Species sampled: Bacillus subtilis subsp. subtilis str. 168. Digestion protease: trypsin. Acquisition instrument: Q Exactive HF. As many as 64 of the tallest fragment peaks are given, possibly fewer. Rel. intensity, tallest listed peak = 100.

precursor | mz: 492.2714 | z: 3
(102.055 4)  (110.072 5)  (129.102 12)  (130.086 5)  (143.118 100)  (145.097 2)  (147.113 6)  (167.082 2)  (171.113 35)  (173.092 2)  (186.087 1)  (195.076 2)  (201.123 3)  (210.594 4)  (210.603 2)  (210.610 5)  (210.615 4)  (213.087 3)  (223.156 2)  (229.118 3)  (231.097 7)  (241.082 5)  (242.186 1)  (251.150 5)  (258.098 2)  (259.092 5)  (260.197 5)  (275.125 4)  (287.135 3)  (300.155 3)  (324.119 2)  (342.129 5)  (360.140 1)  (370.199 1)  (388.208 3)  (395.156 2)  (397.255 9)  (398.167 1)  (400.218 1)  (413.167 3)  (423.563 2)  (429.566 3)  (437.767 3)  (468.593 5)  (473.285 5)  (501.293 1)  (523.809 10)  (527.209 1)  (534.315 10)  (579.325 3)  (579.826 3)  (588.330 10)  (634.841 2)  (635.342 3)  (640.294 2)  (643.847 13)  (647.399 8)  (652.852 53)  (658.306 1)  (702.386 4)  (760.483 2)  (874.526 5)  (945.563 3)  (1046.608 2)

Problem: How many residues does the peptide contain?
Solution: Its length is 13 residues.

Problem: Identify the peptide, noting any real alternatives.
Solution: AVEETANIIHHLK (almost certain, 99%)

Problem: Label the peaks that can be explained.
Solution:
- 102.055: Imm-E
- 110.072: Imm-H
- 129.102: y1-H2O
- 130.086: y1-NH3
- 143.118: a2
- 145.097: int TA-CO
- 147.113: y1
- 171.113: b2
- 173.092: int TA
- 186.087: int AN
- 201.123: int VE-CO
- 213.087: int ET-H2O
- 223.156: int IH-CO
- 229.118: int VE
- 231.097: int ET
- 241.082: int EE-H2O
- 242.186: y2-H2O
- 251.150: int IH
- 259.092: int EE
- 260.197: y2
- 275.125: int HH
- 287.135: int TAN
- 300.155: b3
- 342.129: int EET-H2O
- 360.140: int EET
- 388.208: int IHH
- 397.255: y3
- 400.218: int TANI
- 437.767: y7(2+)
- 468.593: y12(3+)
- 473.285: y8(2+)
- 501.293: int IIHH
- 523.809: y9(2+)
- 534.315: y4
- 579.325: y10-H2O(2+)
- 579.826: y10-H2O(2+)+i
- 588.330: y10(2+)
- 643.847: y11-H2O(2+)
- 647.399: y5
- 652.852: y11(2+)
- 702.386: y12(2+)
- 760.483: y6
- 874.526: y7
- 945.563: y8
- 1046.608: y9